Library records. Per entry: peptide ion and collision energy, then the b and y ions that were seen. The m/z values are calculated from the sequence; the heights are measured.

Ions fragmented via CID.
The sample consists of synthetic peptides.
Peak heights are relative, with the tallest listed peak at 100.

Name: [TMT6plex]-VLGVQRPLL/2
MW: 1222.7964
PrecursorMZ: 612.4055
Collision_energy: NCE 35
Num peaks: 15
329.239 56 b1
342.239 17 y3
441.790 100 b6++
442.323 96 b2
448.290 2 y8++
490.316 29 b7++
498.340 27 y4
499.344 75 b3
546.858 96 b8++
626.398 10 y5
725.467 10 y6
726.471 33 b5
782.488 60 y7
882.572 10 b6
895.572 96 y8

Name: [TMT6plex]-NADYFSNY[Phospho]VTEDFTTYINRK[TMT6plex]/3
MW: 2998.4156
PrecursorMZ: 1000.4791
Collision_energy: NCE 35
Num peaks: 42
323.714 2 y3++
344.213 8 b1
376.276 29 y1
380.256 4 y4++
415.250 4 b2
461.787 7 y5++
512.311 8 y6++
530.277 64 b3
532.377 6 y2
562.835 8 y7++
636.369 100 y8++
646.420 9 y3
693.341 24 b4
693.883 35 y9++
758.404 15 y10++
759.504 15 y4
808.928 13 y11++
840.409 28 b5
858.462 20 y12++
922.567 28 y5
927.441 25 b6
979.977 70 y13++
1023.615 15 y6
1036.998 13 y14++
1041.484 17 b7
1080.514 13 y15++
1124.662 16 y7
1154.048 14 y16++
1235.580 92 y17++
1271.731 16 y8
1284.514 28 b8
1293.094 13 y18++
1312.581 11 b19++
1328.612 6 y19++
1383.582 13 b9
1386.758 7 y9
1484.630 5 b10
1515.800 5 y10
1613.672 6 b11
1616.848 5 y11
1715.917 2 y12
1728.699 17 b12

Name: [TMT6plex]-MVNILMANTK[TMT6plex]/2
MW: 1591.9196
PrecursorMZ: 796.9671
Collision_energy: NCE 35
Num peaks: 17
361.211 41 b1
376.276 27 y1
460.279 35 b2
477.323 28 y2
574.322 87 b3
591.366 44 y3
662.403 65 y4
687.406 83 b4
800.490 56 b5
906.528 100 y6
931.531 52 b6
1002.568 34 b7
1019.612 27 y7
1116.611 24 b8
1133.655 59 y8
1217.658 12 b9
1232.723 42 y9

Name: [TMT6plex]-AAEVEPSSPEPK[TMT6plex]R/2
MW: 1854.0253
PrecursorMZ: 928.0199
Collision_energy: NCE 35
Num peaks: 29
301.207 4 b1
372.244 9 b2
471.782 2 y6++
501.287 38 b3
532.377 1 y2
563.825 11 y8++
600.355 22 b4
628.346 7 y9++
629.430 52 y3
677.880 5 y10++
729.398 100 b5
742.401 2 y11++
758.472 1 y4
777.920 8 y12++
826.451 3 b6
840.964 7 b12++
855.525 40 y5
913.483 12 b7
942.557 9 y6
1000.515 19 b8
1029.589 3 y7
1126.642 94 y8
1226.610 28 b10
1255.684 20 y9
1323.663 1 b11
1354.753 21 y10
1483.795 11 y11
1554.833 9 y12
1680.921 13 b12

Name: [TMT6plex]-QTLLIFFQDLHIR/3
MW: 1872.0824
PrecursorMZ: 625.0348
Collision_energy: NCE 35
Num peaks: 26
213.135 1 y3++
269.677 8 y4++
288.203 17 y2
327.190 2 y5++
358.229 3 b1
391.219 16 y6++
425.262 34 y3
459.276 11 b2
464.754 27 y7++
538.346 94 y4
572.361 37 b3
594.830 23 y9++
651.372 10 y10++
653.373 47 y5
685.445 81 b4
758.438 3 y12++
781.432 52 y6
793.451 46 b11++
798.529 100 b5
849.993 1 b12++
928.500 42 y7
945.597 38 b6
1075.568 24 y8
1092.666 9 b7
1188.652 2 y9
1335.751 4 b9

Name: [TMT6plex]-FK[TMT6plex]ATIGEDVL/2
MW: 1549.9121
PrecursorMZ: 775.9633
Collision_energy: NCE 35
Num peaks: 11
510.336 6 b5++
538.847 3 b6++
603.368 10 b7++
645.345 1 y6
660.882 100 b8++
710.416 34 b9++
734.497 4 b2
805.534 1 b3
906.581 2 b4
1019.665 2 b5
1174.688 1 y9